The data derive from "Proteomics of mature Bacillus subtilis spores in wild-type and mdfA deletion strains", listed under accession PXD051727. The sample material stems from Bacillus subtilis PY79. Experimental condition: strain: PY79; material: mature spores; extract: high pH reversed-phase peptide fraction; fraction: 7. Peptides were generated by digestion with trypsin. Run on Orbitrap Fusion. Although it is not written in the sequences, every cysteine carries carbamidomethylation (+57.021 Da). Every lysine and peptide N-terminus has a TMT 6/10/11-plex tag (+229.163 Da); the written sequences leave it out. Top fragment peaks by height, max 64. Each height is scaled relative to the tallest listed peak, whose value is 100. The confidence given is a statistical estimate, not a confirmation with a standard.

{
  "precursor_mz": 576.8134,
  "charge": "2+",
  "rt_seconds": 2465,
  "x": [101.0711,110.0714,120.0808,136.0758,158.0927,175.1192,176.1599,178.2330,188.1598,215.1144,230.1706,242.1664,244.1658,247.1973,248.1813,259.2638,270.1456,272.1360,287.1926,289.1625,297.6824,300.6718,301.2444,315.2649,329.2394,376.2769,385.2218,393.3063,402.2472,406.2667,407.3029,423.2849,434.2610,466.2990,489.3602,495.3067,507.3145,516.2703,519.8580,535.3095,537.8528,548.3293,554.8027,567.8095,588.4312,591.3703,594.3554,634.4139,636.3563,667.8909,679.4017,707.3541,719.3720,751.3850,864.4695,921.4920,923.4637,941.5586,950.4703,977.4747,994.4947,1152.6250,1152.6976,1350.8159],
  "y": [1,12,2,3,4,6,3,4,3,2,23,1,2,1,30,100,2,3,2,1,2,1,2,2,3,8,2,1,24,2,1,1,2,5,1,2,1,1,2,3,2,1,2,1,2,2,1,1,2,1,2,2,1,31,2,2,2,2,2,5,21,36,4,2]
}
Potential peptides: {"GFTTDIGGR": "99%"}
Mods: only the fixed ones
Matched intensity: 38%
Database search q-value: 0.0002
From protein: Phosphoenolpyruvate-protein phosphotransferase (ptsI, P08838)
Position in protein: 178-186
Organism: Bacillus subtilis
Neutral mass: 1151.612 Da
Residues whose order the peaks leave open: none
What each peak is: 175.1192 [y1], 289.1625 [y3], 402.2472 [y4], 719.3720 [y7], 287.1926 [b1], 434.2610 [b2], 535.3095 [b3], 636.3563 [b4], 751.3850 [b5], 864.4695 [b6], 921.4920 [b7], 158.0927 [y1-NH3], 215.1144 [y2-NH3], 272.1360 [y3-NH3], 385.2218 [y4-NH3], 406.2667 [a2], 507.3145 [a3], 567.8095 [precursor-H2O^2], 1152.6250 [precursor], 120.0808 [F immonium], 230.1706 [tag ion]